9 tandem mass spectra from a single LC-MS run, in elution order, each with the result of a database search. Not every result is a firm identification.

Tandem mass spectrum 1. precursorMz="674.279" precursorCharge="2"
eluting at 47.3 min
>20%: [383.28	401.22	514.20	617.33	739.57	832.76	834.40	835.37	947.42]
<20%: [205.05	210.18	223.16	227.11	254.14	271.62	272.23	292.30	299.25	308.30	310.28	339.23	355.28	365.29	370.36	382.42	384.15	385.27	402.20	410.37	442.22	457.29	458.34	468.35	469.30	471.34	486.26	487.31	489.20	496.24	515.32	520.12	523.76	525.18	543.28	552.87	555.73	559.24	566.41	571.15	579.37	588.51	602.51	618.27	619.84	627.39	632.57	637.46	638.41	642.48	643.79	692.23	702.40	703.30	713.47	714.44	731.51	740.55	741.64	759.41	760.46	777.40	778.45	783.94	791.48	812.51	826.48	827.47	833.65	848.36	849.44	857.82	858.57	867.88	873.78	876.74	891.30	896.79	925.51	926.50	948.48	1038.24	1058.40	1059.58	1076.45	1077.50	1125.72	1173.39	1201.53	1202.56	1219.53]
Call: C(pyrocam)KELGC(cam)C(cam)FYK, 90%
Modified residues: cyclised carbamidomethylation on C1, carbamidomethylation on C6 and carbamidomethylation on C7 | Monoisotopic mass: 1346.5458 Da
Fragment matches:
| m/z | ion |
|---|---|
| 310.28 | y2 |
| 457.29 | y3 |
| 617.33 | y4 |
| 777.40 | y5 |
| 834.40 | y6 |
| 947.42 | y7 |
| 1076.45 | y8 |
| 272.23 | b2 |
| 401.22 | b3 |
| 514.20 | b4 |
| 891.30 | b7 |
| 1201.53 | b9 |
| 254.14 | b2-H2O |
| 383.28 | b3-H2O |
| 496.24 | b4-H2O |
| 486.26 | a4 |
| 402.20 | b3 isotope |
| 458.34 | y3 isotope |
| 515.32 | b4 isotope |
| 618.27 | y4 isotope |
| 778.45 | y5 isotope |
| 835.37 | y6 isotope |
| 948.48 | y7 isotope |
| 1077.50 | y8 isotope |
| 1202.56 | b9 isotope |

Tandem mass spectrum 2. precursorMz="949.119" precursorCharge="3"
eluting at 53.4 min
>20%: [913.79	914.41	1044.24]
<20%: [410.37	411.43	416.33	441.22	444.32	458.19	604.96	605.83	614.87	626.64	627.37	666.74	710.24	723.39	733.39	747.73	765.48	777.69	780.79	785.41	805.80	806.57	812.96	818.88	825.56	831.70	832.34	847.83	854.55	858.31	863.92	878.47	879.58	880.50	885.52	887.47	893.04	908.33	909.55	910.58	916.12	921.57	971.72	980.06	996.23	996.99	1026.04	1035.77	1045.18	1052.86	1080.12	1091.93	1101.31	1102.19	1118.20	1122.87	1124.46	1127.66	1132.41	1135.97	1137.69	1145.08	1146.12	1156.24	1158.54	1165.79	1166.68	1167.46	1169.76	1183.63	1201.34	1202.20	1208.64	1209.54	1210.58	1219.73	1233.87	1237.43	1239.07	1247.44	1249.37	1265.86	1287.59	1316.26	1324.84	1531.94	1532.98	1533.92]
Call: DVTGALSNPSFFN(deam)YGVESHEAYRRK, 50% or DVTGALSN(deam)PSFFNYGVESHEAYRRK, 30%
Too few site-determining ions to place the modification firmly.
Fragment matches, assuming the first:
| m/z | ion |
|---|---|
| 996.23 | y16++ |
| 1044.24 | y17++ |
| 1101.31 | y18++ |
| 1145.08 | y19++ |
| 1237.43 | y21++ |
| 1265.86 | y22++ |
| 1316.26 | y23++ |
| 777.69 | b15-H2O++ |
| 914.41 | a10 |

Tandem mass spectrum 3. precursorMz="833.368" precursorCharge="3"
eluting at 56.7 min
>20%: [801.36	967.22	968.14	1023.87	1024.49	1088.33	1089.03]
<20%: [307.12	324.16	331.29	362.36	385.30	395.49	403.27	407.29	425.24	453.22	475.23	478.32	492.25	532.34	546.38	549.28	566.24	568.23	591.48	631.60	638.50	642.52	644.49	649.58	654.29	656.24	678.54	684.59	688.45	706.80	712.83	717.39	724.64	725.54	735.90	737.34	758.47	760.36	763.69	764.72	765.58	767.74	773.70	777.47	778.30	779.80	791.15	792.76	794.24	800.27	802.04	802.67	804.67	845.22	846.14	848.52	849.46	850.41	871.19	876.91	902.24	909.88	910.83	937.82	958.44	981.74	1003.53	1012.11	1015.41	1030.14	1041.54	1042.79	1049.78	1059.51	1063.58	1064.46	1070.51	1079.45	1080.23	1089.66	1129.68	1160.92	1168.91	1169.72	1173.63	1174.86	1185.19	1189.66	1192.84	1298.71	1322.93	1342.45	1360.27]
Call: YC(cam)EINEYGGN(deam)SFSKPC(cam)IFPSK, 80%
Fragment matches:
| m/z | ion |
|---|---|
| 331.29 | y3 |
| 478.32 | y4 |
| 591.48 | y5 |
| 848.52 | y7 |
| 1063.58 | y9 |
| 763.69 | y14++ |
| 909.88 | y16++ |
| 967.22 | y17++ |
| 1023.87 | y18++ |
| 1088.33 | y19++ |
| 324.16 | b2 |
| 453.22 | b3 |
| 566.24 | b4 |
| 307.12 | b2-NH3 |
| 849.46 | y7 isotope |
| 1064.46 | y9 isotope |

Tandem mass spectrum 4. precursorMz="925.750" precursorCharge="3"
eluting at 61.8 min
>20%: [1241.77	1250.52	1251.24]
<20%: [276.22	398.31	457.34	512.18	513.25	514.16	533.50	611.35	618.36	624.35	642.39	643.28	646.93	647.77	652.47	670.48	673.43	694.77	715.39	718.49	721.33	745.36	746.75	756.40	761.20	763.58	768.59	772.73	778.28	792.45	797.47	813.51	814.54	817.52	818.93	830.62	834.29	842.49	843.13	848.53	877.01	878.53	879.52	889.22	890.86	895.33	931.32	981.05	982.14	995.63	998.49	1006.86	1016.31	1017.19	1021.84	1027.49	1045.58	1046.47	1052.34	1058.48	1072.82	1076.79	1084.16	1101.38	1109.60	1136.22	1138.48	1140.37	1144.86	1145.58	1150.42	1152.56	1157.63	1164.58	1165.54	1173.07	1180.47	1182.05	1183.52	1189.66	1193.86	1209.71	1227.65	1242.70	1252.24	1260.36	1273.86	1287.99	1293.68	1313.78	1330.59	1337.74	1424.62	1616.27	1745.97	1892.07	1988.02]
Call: M(ox)GAPDSGLAEYLFDKHTLGNEN(deam)NQH, 75% or M(ox)GAPDSGLAEYLFDKHTLGN(deam)ENNQH, 10% or M(ox)GAPDSGLAEYLFDKHTLGNENN(deam)QH, 5% or M(ox)GAPDSGLAEYLFDKHTLGNENNQ(deam)H, 5%
Too few site-determining ions to place the modification firmly.
Fragment matches, assuming the first:
| m/z | ion |
|---|---|
| 398.31 | y3 |
| 513.25 | y4 |
| 642.39 | y5 |
| 756.40 | y6 |
| 813.51 | y7 |
| 1027.49 | y9 |
| 1164.58 | y10 |
| 1016.31 | y17++ |
| 1072.82 | y18++ |
| 1101.38 | y19++ |
| 1144.86 | y20++ |
| 1250.52 | y22++ |
| 276.22 | b3 |
| 745.36 | b8 |
| 1189.66 | b22++ |
| 624.35 | y5-H2O |
| 1241.77 | y22-H2O++ |
| 834.29 | y22+++ or y14++ |
| 1165.54 | y10 isotope |

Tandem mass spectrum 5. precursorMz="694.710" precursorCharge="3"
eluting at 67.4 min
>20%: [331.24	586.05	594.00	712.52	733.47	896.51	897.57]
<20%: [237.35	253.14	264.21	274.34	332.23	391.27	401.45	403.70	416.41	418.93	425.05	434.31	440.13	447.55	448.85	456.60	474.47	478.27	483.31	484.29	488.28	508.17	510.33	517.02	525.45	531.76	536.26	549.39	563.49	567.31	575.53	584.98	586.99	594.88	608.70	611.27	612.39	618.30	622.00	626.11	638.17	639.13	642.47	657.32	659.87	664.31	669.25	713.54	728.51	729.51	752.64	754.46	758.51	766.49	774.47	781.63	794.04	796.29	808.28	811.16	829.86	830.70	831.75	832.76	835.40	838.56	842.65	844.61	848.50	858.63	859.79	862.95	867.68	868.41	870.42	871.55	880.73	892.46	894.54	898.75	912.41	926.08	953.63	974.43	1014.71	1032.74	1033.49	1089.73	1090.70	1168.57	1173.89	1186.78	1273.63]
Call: none found

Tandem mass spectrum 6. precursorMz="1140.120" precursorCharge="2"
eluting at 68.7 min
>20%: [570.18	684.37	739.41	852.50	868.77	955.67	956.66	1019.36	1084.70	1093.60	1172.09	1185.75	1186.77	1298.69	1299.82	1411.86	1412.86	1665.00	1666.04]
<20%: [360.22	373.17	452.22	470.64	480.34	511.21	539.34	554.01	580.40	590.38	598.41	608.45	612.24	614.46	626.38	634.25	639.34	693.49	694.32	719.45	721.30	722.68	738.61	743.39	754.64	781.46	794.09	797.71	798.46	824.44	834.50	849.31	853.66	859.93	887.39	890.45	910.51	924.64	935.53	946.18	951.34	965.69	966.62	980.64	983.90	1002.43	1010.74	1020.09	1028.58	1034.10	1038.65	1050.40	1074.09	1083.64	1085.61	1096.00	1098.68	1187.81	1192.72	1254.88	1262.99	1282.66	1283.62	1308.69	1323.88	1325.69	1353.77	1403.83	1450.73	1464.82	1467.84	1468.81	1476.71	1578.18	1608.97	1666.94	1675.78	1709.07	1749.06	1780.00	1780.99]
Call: LKPC(cam)DGPVLITESALNPLANR selected as M+1, 99%
Modified residues: carbamidomethylation on C4 | Monoisotopic mass: 2277.2151 Da
Fragment matches:
| m/z | ion |
|---|---|
| 360.22 | y3 |
| 570.18 | y5 |
| 684.37 | y6 |
| 797.71 | y7 |
| 868.77 | y8 |
| 955.67 | y9 |
| 1084.70 | y10 |
| 1185.75 | y11 |
| 1298.69 | y12 |
| 1411.86 | y13 |
| 1665.00 | y16 |
| 1780.00 | y17 |
| 1019.36 | y19++ |
| 614.46 | b5 |
| 980.64 | b9 |
| 1093.60 | b10 |
| 1323.88 | b12 |
| 1709.07 | b16 |
| 1464.82 | b14-NH3 |
| 956.66 | y9 isotope |
| 1085.61 | y10 isotope |
| 1186.77 | y11 isotope |
| 1299.82 | y12 isotope |
| 1412.86 | y13 isotope |
| 1666.04 | y16 isotope |
| 1780.99 | y17 isotope |

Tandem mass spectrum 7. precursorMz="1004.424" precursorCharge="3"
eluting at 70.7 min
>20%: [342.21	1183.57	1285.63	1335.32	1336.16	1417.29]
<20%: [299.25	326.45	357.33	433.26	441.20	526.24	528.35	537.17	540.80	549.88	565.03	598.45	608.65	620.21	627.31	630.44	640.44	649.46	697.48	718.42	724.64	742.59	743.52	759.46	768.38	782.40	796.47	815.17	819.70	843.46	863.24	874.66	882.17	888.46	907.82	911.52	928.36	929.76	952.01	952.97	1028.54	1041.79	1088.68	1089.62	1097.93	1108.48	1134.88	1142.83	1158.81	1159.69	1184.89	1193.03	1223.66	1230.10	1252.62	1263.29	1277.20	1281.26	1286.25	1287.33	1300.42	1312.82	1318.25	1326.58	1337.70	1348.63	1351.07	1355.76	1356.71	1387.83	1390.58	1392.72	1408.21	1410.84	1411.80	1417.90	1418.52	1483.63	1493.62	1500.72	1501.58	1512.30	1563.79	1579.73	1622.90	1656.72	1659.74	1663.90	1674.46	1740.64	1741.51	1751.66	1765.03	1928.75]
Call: GSKEN(deam)LLWC(cam)ATSYNYDQDHTWVYC(cam), 80% or GSKENLLWC(cam)ATSYN(deam)YDQDHTWVYC(cam), 5%
Too few site-determining ions to place the modification firmly.
Taxon: Sus scrofa
Fragment matches, assuming the first:
| m/z | ion |
|---|---|
| 342.21 | y2 |
| 441.20 | y3 |
| 627.31 | y4 |
| 433.26 | y6++ |
| 1108.48 | y8 |
| 1223.66 | y9 |
| 1500.72 | y11 |
| 1663.90 | y12 |
| 630.44 | b6 |
| 929.76 | b8 |
| 1348.63 | b12 |
| 1193.03 | b20++ |
| 1286.25 | b21++ |
| 1335.32 | b22++ |
| 1417.29 | b23++ |
| 911.52 | b8-H2O |

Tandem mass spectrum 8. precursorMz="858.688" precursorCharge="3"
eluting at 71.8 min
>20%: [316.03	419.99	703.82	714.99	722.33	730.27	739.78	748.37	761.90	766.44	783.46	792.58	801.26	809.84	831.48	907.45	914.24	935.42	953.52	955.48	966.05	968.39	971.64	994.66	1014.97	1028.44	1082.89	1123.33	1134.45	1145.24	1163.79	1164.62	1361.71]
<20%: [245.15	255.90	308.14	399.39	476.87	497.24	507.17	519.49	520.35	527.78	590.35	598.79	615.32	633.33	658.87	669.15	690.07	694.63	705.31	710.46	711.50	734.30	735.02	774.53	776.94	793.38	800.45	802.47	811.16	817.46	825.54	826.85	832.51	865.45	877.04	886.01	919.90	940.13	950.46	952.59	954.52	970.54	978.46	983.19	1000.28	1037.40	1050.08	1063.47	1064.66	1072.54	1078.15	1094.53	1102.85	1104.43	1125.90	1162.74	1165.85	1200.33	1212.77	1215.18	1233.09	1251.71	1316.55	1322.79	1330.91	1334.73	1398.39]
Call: GDEEDSDPC(cam)VYEALSDSDAVLC(cam)K, 99%
Modified residues: carbamidomethylation on C9 and carbamidomethylation on C22 | Monoisotopic mass: 2573.0421 Da
Fragment matches:
| m/z | ion |
|---|---|
| 519.49 | y4 |
| 705.31 | y6 |
| 792.58 | y7 |
| 907.45 | y8 |
| 994.66 | y9 |
| 865.45 | y15++ |
| 914.24 | y16++ |
| 971.64 | y17++ |
| 1014.97 | y18++ |
| 1072.54 | y19++ |
| 633.33 | b6 |
| 748.37 | b7 |
| 1104.43 | b10 |
| 734.30 | b13++ |
| 935.42 | b17++ |
| 1028.44 | b19++ |
| 1078.15 | b20++ |
| 1134.45 | b21++ |
| 774.53 | y7-H2O |
| 615.32 | b6-H2O |
| 730.27 | b7-H2O |

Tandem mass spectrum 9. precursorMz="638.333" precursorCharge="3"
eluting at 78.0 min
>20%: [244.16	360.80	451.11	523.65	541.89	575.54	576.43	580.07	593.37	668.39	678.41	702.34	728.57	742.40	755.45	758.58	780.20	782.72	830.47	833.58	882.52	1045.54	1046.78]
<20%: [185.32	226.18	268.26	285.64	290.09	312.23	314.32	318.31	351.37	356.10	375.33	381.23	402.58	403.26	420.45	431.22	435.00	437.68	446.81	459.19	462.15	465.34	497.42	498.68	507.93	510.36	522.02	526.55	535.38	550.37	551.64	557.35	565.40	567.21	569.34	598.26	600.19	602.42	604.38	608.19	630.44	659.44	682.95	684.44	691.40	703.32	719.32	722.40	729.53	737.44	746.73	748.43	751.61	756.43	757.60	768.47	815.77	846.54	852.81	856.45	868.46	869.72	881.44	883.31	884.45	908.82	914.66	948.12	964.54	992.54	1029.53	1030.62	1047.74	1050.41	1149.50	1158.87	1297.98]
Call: SPGIIFIPGYISTM(ox)N(deam)GTK, 80%
Fragment matches:
| m/z | ion |
|---|---|
| 420.45 | y4 |
| 567.21 | y5 |
| 668.39 | y6 |
| 755.45 | y7 |
| 868.46 | y8 |
| 435.00 | y8++ |
| 593.37 | y11++ |
| 780.20 | y14++ |
| 185.32 | b2 |
| 728.57 | b7 |
| 882.52 | b9 |
| 1045.54 | b10 |
| 523.65 | b10++ |
| 1158.87 | b11 |
| 580.07 | b11++ |
| 833.58 | b16++ |
| 403.26 | y4-NH3 |
| 550.37 | y5-NH3 |
| 737.44 | y7-H2O |
| 729.53 | b7 isotope |
| 756.43 | y7 isotope |

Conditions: Organism of origin: Sus scrofa domesticus. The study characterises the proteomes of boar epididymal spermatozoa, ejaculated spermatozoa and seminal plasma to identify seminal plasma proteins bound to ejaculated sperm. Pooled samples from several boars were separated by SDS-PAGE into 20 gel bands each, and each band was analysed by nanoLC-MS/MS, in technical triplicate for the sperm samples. SDS protein extraction, SDS-PAGE (4-20%) cut into 20 bands, in-gel digestion, C18 zip-tip cleanup; nanoLC (PepMap C18 50 cm, 90 min gradient) on LTQ Orbitrap Velos, positive DDA top-20 CID. Experimental condition: strain: Pietrain; material: epididymal spermatozoa; health: mature fertile; fraction: gel band 14; extract: SDS extraction, SDS-PAGE in-gel tryptic digest. Digestion enzyme: trypsin. For these measurements the instrument was LTQ Orbitrap Velos and fragmentation was done by CID. Fragment m/z values are accurate only to about 0.5.